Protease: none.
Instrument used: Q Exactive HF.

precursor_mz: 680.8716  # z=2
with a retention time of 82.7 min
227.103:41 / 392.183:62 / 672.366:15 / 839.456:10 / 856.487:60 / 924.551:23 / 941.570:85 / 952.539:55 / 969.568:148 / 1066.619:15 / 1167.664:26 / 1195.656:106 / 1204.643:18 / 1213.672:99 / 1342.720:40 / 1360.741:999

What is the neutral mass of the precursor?
Mass (neutral) 1359.729 Da, computed as (m/z − 1.00728) × 2.

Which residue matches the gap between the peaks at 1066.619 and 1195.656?
The spacing comes out at 129.037. That corresponds to glutamate (E), residue mass 129.043.

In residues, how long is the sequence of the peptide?
Length: 11 residues.

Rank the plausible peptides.
RPRPSVYIPEF 99%

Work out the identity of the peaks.
y3 (392.183), y10 (1204.643), b7 (856.487), b8 (969.568), b9 (1066.619), b10 (1195.656), b7-NH3 (839.456), b8-NH3 (952.539), a8 (941.570), a10 (1167.664), precursor-NH3^2 (672.366), precursor (1360.741)

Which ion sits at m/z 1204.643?
m/z 1204.643 represents y10, namely the last 10 residues (PRPSVYIPEF), charge 1+.

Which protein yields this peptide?
Inositol-3-phosphate synthase 1 (ISYNA1, Q9NPH2), residues 173 to 183.

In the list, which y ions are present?
y3 and y10.